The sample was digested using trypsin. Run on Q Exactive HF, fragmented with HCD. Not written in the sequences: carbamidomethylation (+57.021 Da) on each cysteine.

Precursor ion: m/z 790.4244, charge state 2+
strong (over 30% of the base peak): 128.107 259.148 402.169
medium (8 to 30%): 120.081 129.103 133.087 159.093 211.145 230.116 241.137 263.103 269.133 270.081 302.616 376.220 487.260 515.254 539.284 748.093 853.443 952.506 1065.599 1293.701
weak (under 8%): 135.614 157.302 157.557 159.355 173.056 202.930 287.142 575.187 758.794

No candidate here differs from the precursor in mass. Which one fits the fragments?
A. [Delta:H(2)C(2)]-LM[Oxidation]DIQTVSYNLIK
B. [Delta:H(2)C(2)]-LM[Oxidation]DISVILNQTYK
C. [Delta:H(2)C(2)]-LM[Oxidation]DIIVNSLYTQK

Candidate C: [Delta:H(2)C(2)]-LM[Oxidation]DIIVNSLYTQK. Per candidate, the matched b and y ions number 5 for A, 6 for B and 9 for C.

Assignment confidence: 90%
Fragment assignments:
* 129.103 = y1-H2O
* 230.116 = internal TQ
* 259.148 = a2
* 269.133 = b2-H2O
* 287.142 = b2
* 376.220 = y3
* 402.169 = b3
* 487.260 = a4
* 515.254 = b4
* 539.284 = y4
* 853.443 = y7
* 952.506 = y8
* 1065.599 = y9
* 1293.701 = y11